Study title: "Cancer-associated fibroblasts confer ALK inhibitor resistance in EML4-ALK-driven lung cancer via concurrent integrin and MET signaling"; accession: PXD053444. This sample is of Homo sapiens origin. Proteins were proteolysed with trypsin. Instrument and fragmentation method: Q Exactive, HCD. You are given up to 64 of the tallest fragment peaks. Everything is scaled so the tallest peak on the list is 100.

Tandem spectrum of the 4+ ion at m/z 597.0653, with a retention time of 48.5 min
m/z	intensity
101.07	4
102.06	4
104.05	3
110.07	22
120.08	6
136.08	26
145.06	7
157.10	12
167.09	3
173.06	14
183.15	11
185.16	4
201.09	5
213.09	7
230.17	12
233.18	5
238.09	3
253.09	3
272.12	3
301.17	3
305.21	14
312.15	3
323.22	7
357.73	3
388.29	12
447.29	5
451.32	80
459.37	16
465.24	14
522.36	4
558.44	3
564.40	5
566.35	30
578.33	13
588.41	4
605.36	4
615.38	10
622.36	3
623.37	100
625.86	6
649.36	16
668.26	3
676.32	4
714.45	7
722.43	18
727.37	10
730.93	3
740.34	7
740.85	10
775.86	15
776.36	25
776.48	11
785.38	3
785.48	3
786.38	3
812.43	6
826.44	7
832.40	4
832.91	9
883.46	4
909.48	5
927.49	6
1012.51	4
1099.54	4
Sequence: [TMTpro]-C[Carbamidomethyl]IAYAESHDQALVGDK[TMTpro]
P(correct): 99%
Other candidates: -
Modified residues: a TMTpro tag on the N-terminus, carbamidomethylation on C1 and a TMTpro tag on K16
Theoretical neutral mass: 2384.2291 Da
Precursor mass error: +1.2 ppm
Matched intensity: 70%
Cleavages seen: 14 of 15
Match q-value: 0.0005
From protein: 1,4-alpha-glucan-branching enzyme (GBE1, Q04446)
Neutral mass: 2384.232 Da
Order not fixed by the main ion series: H8-D9
Marked peaks:
101.07	4	Q immonium
102.06	4	E immonium
104.05	3	?
110.07	22	H immonium
120.08	6	?
136.08	26	Y immonium
145.06	7	int(GD-CO)
157.10	12	int(VG)
167.09	3	?
173.06	14	int(GD)
183.15	11	?
185.16	4	?
201.09	5	int(AE)
213.09	7	?
230.17	12	?
233.18	5	?
238.09	3	?
253.09	3	int(HD)
272.12	3	int(VGD)
301.17	3	?
305.21	14	intact tag
312.15	3	?
323.22	7	?
357.73	3	?
388.29	12	?
447.29	5	?
451.32	80	y1
459.37	16	?
465.24	14	b1
522.36	4	?
558.44	3	?
564.40	5	?
566.35	30	y2
578.33	13	b2
588.41	4	?
605.36	4	y3-H2O
615.38	10	?
622.36	3	?
623.37	100	y3
625.86	6	?
649.36	16	b3
668.26	3	?
676.32	4	b9++
714.45	7	?
722.43	18	y4
727.37	10	?
730.93	3	?
740.34	7	b10++
740.85	10	b10++ 13C
775.86	15	b11++
776.36	25	b11++ 13C
776.48	11	?
785.38	3	?
785.48	3	?
786.38	3	?
812.43	6	b4
826.44	7	?
832.40	4	b12++
832.91	9	?
883.46	4	b5
909.48	5	?
927.49	6	?
1012.51	4	b6
1099.54	4	b7